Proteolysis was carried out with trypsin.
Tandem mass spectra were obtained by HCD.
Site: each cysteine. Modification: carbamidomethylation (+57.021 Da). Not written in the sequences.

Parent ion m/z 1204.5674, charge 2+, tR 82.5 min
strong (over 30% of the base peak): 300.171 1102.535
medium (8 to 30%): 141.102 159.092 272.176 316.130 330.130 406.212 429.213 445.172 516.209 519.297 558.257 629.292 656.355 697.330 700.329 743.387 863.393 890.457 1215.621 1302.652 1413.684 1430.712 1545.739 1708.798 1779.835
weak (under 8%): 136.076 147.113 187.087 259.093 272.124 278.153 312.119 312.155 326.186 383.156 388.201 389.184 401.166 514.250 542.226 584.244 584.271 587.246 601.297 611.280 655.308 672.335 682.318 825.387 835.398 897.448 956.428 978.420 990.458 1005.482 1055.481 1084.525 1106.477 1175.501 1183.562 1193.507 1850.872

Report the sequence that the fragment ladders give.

The precursor ion (m/z 1204.5674, charge 2+) has a neutral mass of 2407.120 Da.

Series: y; read from: C-terminus; start: water plus a proton (19.018):
y1 147.113: +128.095 = K
y2 278.153: +131.040 = M
y3 406.212: +128.059 = Q
y4 519.297: +113.085 = L/I
y5 656.355: +137.058 = H
y6 743.387: +87.032 = S
y7 890.457: +147.070 = F
y8 1005.482: +115.025 = D
y9 1102.535: +97.053 = P
y10 1215.621: +113.086 = L/I
y11 1302.652: +87.031 = S
y12 1430.712: +128.060 = Q
y13 1545.739: +115.027 = D
y14 1708.798: +163.059 = Y
y15 1779.835: +71.037 = A
y16 1850.872: +71.037 = A
Step from the final y ion to the whole peptide (MH+): 557.26 = a gap of unknown composition

b series (read from the N-terminus; start 1.007, a proton):
b2 300.171: +299.164 = possibly L/I + W (order not shown)
b3 429.213: +129.042 = E
b4 558.257: +129.044 = E
b5 629.292: +71.035 = A
b6 700.329: +71.037 = A
b7 863.393: +163.064 = Y
b8 978.420: +115.027 = D
b9 1106.477: +128.057 = Q
b10 1193.507: +87.030 = S

These steps get as far as [299.164]EEAAYDQSLPDFSHLQMK, leaving the gaps open. Mass does not tell L from I, so L stands for either.

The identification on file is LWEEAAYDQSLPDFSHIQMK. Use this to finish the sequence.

LW accounts for the 299.164 gap (calc. 299.163).
Total: 2407.115 Da calculated, 2407.120 Da from the precursor.

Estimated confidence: 0.99
Peak identities:
- 147.113: y1
- 278.153: y2
- 406.212: y3
- 519.297: y4
- 656.355: y5
- 743.387: y6
- 890.457: y7
- 1005.482: y8
- 1102.535: y9
- 1215.621: y10
- 1302.652: y11
- 1430.712: y12
- 1545.739: y13
- 1708.798: y14
- 1779.835: y15
- 1850.872: y16
- 990.458: y17++
- 300.171: b2
- 429.213: b3
- 558.257: b4
- 629.292: b5
- 700.329: b6
- 863.393: b7
- 978.420: b8
- 1106.477: b9
- 1193.507: b10
- 388.201: y3-H2O
- 389.184: y3-NH3
- 1084.525: y9-H2O
- 1413.684: y12-NH3
- 611.280: b5-H2O
- 682.318: b6-H2O
- 1175.501: b10-H2O
- 272.176: a2
- 601.297: a5
- 672.335: a6
- 835.398: a7
- 259.093: int. EE
- 272.124: int. EAA
- 312.119: int. EEA-H2O
- 316.130: int. WE
- 330.130: int. EEA
- 401.166: int. EEAA
- 445.172: int. WEE
- 516.209: int. WEEA
- 584.244: int. PDFSH
- 697.330: int. PDFSHI
- 136.076: imm(Y)
- 159.092: imm(W)